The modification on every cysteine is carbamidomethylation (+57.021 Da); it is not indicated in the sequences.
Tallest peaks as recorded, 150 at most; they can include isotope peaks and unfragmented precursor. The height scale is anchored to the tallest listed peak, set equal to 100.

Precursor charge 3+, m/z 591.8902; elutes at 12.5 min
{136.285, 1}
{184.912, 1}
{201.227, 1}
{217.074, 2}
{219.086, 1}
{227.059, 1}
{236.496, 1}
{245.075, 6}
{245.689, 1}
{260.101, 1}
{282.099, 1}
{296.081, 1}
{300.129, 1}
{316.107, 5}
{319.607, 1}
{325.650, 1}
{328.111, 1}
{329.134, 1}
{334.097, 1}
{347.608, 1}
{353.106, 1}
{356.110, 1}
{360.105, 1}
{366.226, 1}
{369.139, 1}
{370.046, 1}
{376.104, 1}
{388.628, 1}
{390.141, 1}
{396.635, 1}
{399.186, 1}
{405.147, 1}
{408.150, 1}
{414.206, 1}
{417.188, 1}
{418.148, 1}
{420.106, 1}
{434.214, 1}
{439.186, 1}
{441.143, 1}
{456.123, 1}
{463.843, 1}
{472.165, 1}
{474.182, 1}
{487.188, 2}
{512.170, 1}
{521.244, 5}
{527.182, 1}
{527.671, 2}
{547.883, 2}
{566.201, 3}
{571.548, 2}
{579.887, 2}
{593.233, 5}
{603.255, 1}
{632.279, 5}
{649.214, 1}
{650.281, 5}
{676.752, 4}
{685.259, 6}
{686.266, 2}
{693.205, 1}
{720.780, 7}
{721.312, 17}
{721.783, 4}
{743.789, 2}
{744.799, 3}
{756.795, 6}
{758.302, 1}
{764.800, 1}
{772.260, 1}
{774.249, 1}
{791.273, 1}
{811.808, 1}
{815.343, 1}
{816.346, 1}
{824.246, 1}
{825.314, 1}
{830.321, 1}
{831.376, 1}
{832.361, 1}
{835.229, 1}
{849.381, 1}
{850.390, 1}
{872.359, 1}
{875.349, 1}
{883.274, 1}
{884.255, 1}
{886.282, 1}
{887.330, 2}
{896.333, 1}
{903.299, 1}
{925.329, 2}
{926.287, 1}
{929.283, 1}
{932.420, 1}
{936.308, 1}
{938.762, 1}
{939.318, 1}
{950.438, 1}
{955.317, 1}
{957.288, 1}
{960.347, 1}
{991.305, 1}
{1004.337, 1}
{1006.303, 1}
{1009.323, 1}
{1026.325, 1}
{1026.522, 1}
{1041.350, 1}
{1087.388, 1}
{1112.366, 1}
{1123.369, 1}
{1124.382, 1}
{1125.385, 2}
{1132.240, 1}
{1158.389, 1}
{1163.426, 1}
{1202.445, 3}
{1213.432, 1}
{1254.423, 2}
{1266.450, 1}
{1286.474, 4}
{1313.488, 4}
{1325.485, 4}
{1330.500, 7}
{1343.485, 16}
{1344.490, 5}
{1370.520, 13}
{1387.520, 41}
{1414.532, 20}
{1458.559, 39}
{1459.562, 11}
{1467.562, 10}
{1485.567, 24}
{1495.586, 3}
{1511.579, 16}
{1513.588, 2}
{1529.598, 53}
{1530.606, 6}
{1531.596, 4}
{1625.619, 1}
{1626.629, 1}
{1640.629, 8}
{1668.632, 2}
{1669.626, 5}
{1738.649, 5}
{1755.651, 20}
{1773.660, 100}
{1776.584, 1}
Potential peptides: none found

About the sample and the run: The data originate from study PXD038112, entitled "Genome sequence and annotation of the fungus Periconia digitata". Source species: Periconia digitata. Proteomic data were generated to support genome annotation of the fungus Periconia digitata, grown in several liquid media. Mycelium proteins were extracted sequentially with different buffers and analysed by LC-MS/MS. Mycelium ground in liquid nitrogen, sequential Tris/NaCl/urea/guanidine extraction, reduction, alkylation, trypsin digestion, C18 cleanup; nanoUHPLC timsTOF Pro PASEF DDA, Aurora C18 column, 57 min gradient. Sample conditions: strain: Y3 (CNCM I-4278); material: mycelium. Digestion enzyme: trypsin. Instrument | timsTOF Pro.